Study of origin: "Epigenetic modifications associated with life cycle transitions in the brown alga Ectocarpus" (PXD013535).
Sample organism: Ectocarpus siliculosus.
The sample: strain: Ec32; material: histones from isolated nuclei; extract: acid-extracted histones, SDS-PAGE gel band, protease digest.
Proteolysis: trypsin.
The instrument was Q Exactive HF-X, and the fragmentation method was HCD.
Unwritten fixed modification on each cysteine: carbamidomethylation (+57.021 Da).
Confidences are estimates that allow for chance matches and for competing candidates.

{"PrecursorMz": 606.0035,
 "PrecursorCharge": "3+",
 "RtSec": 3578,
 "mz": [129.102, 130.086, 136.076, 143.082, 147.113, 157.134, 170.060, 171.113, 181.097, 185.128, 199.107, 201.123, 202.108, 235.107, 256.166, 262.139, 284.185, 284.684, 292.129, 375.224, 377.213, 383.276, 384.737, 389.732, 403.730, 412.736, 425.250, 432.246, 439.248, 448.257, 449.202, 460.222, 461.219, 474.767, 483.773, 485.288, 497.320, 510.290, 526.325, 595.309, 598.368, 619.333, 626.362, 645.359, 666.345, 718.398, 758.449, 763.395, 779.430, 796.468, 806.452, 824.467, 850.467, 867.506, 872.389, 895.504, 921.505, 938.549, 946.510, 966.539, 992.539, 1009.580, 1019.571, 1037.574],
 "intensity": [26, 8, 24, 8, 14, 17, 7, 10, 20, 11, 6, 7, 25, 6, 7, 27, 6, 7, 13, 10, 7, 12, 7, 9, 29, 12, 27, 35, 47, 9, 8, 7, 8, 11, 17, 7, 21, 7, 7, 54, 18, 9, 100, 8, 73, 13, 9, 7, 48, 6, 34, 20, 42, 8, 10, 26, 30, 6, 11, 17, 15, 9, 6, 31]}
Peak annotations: 129.102 (y1-H2O); 130.086 (y1-NH3); 136.076 (immonium Y); 143.082 (AA internal); 147.113 (y1); 157.134 (AI-CO internal); 171.113 (GL internal); 181.097 (PT-H2O internal); 185.128 (AI internal); 199.107 (PT internal); 235.107 (AY internal); 256.166 (AAI internal); 262.139 (y2); 292.129 (AYG internal); 375.224 (y3); 383.276 (b3); 403.730 (b7-H2O^2); 412.736 (b7^2); 432.246 (y4); 439.248 (b8-H2O^2); 448.257 (b8^2); 449.202 (YGLD internal); 474.767 (b9-H2O^2); 483.773 (b9^2); 497.320 (b4); 510.290 (b10-H2O^2); 595.309 (y5); 598.368 (a5); 626.362 (b5); 666.345 (y6); 779.430 (y7); 796.468 (a7); 806.452 (b7-H2O); 824.467 (b7); 850.467 (y8); 867.506 (a8); 895.504 (b8); 921.505 (y9); 938.549 (a9); 966.539 (b9); 992.539 (y10); 1009.580 (a10); 1019.571 (b10-H2O); 1037.574 (b10)
Likeliest peptide: RIINEPTAAAIAYGLDK [0.70]; alternatively RIINEPTAAALAYGLDK [0.25]
Leucine and isoleucine cannot be told apart here.
Observed mass: 1814.989 Da